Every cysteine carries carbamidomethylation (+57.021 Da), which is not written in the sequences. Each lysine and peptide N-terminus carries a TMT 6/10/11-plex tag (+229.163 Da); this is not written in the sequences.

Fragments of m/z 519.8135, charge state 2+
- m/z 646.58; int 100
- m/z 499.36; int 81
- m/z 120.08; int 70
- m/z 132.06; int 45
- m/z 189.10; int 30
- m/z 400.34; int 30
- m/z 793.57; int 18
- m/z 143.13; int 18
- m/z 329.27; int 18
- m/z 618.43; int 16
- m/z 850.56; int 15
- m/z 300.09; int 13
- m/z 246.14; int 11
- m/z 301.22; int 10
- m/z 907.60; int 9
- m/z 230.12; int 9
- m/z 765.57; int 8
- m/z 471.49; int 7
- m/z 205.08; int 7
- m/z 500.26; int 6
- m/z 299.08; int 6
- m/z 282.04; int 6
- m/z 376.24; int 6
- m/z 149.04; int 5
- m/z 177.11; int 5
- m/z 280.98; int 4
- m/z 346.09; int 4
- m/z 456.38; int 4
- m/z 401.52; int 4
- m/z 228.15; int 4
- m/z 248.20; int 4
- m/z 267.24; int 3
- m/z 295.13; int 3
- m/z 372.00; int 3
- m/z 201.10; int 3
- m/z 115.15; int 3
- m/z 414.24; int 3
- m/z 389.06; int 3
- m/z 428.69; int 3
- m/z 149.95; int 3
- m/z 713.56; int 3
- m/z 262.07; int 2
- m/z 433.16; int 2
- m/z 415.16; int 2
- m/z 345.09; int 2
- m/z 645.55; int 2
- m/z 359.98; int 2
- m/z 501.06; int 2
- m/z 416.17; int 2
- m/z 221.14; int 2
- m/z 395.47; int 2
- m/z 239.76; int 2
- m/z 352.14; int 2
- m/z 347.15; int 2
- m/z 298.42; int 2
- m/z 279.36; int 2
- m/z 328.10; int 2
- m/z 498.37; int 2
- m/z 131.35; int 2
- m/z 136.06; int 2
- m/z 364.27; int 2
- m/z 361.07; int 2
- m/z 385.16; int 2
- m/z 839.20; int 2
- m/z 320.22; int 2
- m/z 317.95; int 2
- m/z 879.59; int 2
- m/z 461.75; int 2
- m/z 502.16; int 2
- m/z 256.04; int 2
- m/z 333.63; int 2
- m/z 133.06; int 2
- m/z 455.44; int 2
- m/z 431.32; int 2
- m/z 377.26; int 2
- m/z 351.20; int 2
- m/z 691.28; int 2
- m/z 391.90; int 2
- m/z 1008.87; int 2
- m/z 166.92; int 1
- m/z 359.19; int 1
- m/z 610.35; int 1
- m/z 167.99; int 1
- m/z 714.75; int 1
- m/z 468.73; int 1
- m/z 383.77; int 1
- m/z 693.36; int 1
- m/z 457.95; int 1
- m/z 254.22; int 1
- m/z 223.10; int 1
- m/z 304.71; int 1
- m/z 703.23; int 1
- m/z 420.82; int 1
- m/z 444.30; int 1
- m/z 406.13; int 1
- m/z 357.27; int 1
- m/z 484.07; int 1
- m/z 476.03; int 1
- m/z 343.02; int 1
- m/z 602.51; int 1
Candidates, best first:
  VAVFFGGL (99%)
Molecular formula: C49[13C]4H80N9[15N]O11
Mass error: +1.1 ppm
Intensity explained: 68%
Cleavages seen: 7 of 7
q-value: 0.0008
Species: Homo sapiens
Measured neutral mass: 1037.612 Da
Termini: one end was not made by the enzyme
Peak identities:
115.15 y1-NH3+
120.08 imm. F
132.06 y1+
189.10 y2+
228.15 y3-H2O+
246.14 y3+
329.27 b1+
400.34 b2+
401.52 b2+ M+1
471.49 a3+
499.36 b3+
500.26 b3+ M+1
618.43 a4+
646.58 b4+
765.57 a5+
793.57 b5+
850.56 b6+
907.60 b7+

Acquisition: The sample is from Homo sapiens. Cleavage enzyme: trypsin. Fragmentation: HCD; instrument: Orbitrap Fusion. Fragment tolerance: 0.5 m/z.